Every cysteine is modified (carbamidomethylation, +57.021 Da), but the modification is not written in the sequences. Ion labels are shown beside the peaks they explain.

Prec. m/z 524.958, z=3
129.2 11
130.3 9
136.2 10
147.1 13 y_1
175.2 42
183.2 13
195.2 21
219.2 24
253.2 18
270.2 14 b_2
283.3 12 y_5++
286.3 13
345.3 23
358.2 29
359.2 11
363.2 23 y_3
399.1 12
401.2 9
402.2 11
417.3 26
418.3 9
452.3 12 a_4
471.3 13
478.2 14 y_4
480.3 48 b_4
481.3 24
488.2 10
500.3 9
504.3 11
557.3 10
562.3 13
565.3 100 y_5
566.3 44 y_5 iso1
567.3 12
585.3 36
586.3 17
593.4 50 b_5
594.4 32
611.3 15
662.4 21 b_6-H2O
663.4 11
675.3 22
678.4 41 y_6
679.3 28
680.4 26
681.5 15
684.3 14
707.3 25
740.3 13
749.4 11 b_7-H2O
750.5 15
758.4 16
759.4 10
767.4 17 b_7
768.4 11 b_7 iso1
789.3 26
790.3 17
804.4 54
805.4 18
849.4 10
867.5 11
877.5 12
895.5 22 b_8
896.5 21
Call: LRPLLSSQLSDSEK
Posterior probability: 0.99
Calculated mass: 1571.8519 Da
Share of listed intensity explained: 35%
Cleavages seen: 9 of 13
Source protein: Peptidoglycan-binding domain 1 (Tery_4350, Q10WN2)
Residues whose order the peaks leave open: L1-R2, P3-L4, S12-E13

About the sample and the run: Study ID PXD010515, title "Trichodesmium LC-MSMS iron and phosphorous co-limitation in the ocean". The sample was prepared from Trichodesmium erythraeum IMS101. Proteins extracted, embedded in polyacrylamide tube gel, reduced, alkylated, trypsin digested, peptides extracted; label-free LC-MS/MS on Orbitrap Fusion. The sample: strain: IMS101. Cleaved with trypsin. The measurements were made on Orbitrap Fusion. Fragment tolerance: 0.5 m/z.